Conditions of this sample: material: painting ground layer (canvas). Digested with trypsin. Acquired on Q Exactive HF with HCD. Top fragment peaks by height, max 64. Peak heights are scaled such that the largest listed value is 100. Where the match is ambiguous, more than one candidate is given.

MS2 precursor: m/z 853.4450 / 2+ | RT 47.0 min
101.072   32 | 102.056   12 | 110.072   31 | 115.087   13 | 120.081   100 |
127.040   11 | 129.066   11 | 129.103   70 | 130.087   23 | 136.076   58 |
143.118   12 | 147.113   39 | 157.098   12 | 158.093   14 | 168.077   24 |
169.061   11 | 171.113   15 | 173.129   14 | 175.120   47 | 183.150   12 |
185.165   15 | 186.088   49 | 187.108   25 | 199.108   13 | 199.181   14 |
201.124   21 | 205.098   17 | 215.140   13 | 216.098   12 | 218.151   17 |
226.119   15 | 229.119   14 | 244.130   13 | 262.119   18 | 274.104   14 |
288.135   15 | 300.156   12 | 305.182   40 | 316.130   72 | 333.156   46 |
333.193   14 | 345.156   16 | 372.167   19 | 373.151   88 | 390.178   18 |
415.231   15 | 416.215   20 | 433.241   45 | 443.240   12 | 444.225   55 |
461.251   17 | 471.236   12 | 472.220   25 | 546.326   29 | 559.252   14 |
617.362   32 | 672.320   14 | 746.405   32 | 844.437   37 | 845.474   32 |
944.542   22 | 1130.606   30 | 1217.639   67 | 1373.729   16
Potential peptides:
1. QGFGVSGEVVEAIQSAK [99%]
Modified residues: none
Mass error: +4.2 ppm
Explained intensity: 75%
Observed mass: 1704.875 Da
Residues whose order the peaks leave open: Q1-G2, G7-E8
Peak labels:
101.072,a1
102.056,immonium E
120.081,immonium F
129.103,y1-H2O
130.087,y1-NH3
147.113,y1
157.098,internal-GV
158.093,a2
168.077,b2-H2O
169.061,b2-NH3
186.088,b2
187.108,internal-VS
201.124,y2-NH3
205.098,internal-GF
216.098,internal-QS
218.151,y2
226.119,internal-GVS-H2O
229.119,internal-EV
244.130,internal-GVS
262.119,internal-GFG
274.104,internal-SGE
300.156,internal-VEA
305.182,y3
316.130,b3-NH3
333.156,b3
372.167,b4-H2O
373.151,b4-NH3
390.178,b4
415.231,y4-H2O
416.215,y4-NH3
433.241,y4
471.236,b5-H2O
472.220,b5-NH3
546.326,y5
559.252,b6-NH3
617.362,y6
746.405,y7
844.437,parent-H2O++
845.474,y8
944.542,y9
1130.606,y11
1217.639,y12
1373.729,y14